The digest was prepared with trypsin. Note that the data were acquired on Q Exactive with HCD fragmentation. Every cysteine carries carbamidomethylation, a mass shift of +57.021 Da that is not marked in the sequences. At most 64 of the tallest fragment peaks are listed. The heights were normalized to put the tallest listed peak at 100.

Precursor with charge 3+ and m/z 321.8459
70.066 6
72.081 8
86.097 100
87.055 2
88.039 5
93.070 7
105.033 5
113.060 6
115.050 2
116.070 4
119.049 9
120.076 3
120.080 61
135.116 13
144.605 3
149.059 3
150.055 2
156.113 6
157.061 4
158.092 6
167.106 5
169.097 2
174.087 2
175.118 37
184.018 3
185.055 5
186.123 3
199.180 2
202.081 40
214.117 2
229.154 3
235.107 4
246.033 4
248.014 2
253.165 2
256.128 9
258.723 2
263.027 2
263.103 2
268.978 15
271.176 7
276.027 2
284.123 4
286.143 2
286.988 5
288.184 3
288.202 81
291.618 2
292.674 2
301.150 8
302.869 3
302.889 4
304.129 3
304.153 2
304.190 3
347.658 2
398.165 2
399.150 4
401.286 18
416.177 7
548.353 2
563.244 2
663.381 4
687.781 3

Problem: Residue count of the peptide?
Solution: 8 amino acid residues.

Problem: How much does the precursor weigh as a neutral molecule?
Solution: From (m/z − 1.00728) × 3 we get 962.516 Da.

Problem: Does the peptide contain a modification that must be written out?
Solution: No modification to report.

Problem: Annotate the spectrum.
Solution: 175.118 y1 +R | 288.202 y2 +L | 144.605 y2++ | 401.286 y3 +L | 548.353 y4 +F | 663.381 y5 +D | 202.081 b2 +SN | 301.150 b3 +V | 416.177 b4 +D | 563.244 b5 +F | 158.092 y1-NH3 | 271.176 y2-NH3 | 185.055 b2-NH3 | 284.123 b3-NH3 | 398.165 b4-H2O | 399.150 b4-NH3 | 174.087 a2 | 186.123 NV-CO internal | 214.117 NV internal | 235.107 DF-CO internal | 263.103 DF internal | 72.081 Imm-V | 86.097 Imm-L/I | 87.055 Imm-N | 88.039 Imm-D | 120.080 Imm-F

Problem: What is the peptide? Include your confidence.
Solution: SNVDFLLR
Certainty: 99%

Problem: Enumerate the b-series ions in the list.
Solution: b2, b3, b4 and b5.

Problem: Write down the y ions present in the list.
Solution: y1, y2, y3, y4 and y5.

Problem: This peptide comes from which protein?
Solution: Methylcrotonoyl-CoA carboxylase subunit alpha, mitochondrial (Mccc1, Q99MR8), residues 461 to 468.

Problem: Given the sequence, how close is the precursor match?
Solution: The calculated m/z equals 321.8468; accordingly, the error equals -2.8 ppm.